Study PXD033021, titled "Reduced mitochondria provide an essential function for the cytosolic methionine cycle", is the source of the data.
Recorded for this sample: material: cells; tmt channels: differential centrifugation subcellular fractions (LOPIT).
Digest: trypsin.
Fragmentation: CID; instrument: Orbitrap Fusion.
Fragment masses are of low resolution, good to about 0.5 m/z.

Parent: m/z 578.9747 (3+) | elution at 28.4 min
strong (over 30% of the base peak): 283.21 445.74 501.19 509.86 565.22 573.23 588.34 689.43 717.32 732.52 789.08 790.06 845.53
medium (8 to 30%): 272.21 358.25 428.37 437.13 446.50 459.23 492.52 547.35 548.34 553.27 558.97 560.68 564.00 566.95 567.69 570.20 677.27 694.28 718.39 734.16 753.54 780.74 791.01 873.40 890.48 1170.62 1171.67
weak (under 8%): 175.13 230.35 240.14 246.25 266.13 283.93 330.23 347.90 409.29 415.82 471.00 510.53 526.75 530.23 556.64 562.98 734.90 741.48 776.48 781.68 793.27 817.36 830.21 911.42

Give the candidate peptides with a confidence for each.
{"(tmt)-QTEEQPVEHRPR": 0.99}

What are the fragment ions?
{"y1": 175.13, "y2": 272.21, "y4++": 283.21, "a1": 330.23, "y5++": 347.90, "b1": 358.25, "y3": 428.37, "y7++": 445.74, "b2": 459.23, "y8++": 509.86, "y4-H2O": 547.35, "y4": 565.22, "parent-H2O+++": 573.23, "b3": 588.34, "y11++": 689.43, "y5": 694.28, "b4": 717.32, "b4 isotope": 718.39, "b10++": 732.52, "y6-NH3": 776.48, "b11++": 780.74, "b5": 845.53, "y7": 890.48, "b8": 1170.62, "b8 isotope": 1171.67}

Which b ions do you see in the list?
b1, b2, b3, b4, b5, b8, b10 and b11.